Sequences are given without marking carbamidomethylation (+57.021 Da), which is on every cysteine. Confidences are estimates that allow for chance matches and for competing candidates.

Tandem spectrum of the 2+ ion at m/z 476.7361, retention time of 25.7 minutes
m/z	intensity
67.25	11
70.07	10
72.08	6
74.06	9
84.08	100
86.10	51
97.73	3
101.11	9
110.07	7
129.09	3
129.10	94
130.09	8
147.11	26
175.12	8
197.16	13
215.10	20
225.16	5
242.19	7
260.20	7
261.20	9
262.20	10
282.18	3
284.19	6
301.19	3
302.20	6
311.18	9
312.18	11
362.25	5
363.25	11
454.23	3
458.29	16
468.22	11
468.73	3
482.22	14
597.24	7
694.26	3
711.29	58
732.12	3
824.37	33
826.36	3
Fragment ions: 175.12 y1 +R, 482.22 y3 +FC, 597.24 y4 +D, 711.29 y5 +N, 824.37 y6 +I, 242.19 b2 +KI, 694.26 y5-17, 225.16 b2-17, 454.23 b4-17, 101.11 a1, 468.22 prec-17(2+), 84.08 imm K-17, 86.10 imm L/I
What it could be: {"KINDFCR": "almost certain, 99%"}
PTMs: only the fixed ones
Chemical formula: C40H65N13O12S
Calculated monoisotopic mass: 951.4596 Da
Error: -2.1 ppm
Share of listed intensity explained: 49%
Backbone bonds with an ion: 5 of 6
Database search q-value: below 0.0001
From protein: Ubiquitin-like modifier-activating enzyme 6 (UBA6, A0AVT1)
Neutral mass: 951.458 Da

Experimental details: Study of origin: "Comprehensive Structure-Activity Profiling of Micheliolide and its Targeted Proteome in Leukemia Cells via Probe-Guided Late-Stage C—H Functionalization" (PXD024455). Species sampled: Homo sapiens. Sample details: strain: M9-ENL1; material: cell lysate; extract: neutravidin pull-down with biotinylated micheliolide probe. Proteins were cut into peptides with trypsin. Fragment spectra were generated by HCD and measured on Q Exactive Plus.